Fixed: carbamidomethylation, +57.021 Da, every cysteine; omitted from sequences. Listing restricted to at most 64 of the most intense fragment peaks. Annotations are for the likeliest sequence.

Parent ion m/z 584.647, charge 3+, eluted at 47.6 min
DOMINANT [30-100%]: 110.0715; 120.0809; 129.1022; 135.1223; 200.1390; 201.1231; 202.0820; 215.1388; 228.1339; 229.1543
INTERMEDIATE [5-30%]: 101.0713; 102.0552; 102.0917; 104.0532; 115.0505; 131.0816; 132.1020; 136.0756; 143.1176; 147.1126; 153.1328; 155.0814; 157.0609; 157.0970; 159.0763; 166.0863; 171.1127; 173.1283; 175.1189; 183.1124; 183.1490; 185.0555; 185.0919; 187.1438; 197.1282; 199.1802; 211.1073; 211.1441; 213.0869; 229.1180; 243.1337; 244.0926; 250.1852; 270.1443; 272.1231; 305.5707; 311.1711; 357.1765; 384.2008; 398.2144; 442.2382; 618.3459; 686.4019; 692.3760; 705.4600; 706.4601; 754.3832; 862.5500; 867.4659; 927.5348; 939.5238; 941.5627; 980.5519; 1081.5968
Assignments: y(1)+ +K 147.1126, y(2)++ +N 131.0816, y(3)+ +H 398.2144, y(6)+ +DLQ 754.3832, y(7)+ +L 867.4659, y(8)+ +L 980.5519, y(9)+ +T 1081.5968, b(2)+ +SN 202.0820, y(1)-H2O+ 129.1022, b(2)-NH3+ 185.0555, Q immonium 101.0713, E immonium 102.0552, H immonium 110.0715
Best match: SNLENLTLLDLQHNK, very strong
PTMs: none; Elemental formula: C75H126N22O26; Theoretical neutral mass: 1750.9214 Da; Share of listed intensity explained: 24%; Organism: Mus musculus; Precursor neutral mass: 1750.919 Da; Specificity: one end was not made by the enzyme; Order taken from the database: S1-N2, L3-L6, D10-Q12

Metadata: The biological material was derived from Mus musculus. Experimental condition: treatment: pulsed SILAC heavy lysine diet. Proteins were digested with trypsin. Fragmented using HCD.